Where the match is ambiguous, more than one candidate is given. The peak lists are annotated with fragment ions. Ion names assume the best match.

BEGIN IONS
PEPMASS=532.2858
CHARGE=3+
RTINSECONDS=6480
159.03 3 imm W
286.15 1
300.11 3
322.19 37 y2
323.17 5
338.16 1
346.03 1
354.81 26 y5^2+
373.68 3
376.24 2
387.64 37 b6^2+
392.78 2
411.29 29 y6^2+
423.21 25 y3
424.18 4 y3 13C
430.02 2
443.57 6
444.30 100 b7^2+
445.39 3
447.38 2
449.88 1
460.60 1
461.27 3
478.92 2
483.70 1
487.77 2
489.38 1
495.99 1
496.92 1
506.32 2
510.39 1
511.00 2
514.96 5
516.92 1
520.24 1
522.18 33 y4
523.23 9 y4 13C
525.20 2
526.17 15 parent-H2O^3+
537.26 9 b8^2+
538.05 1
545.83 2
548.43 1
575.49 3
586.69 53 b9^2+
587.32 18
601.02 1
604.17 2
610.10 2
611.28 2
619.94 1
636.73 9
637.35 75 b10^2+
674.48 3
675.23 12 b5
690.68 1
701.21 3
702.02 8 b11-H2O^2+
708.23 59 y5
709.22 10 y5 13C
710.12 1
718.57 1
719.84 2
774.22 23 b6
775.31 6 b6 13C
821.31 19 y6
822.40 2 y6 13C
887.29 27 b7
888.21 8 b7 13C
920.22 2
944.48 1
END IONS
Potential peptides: {"(+229.16)-DDGSAVIWVTFR": 0.99}
Calculated monoisotopic mass: 1593.8354 Da
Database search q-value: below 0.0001
Protein's organism: Mus musculus

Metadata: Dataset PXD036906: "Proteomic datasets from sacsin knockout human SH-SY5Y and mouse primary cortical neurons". Sample organism: Mus musculus. The protein sample was treated with trypsin for digestion. Note that fragmentation was by CID. Fragment tolerance: 0.5 m/z.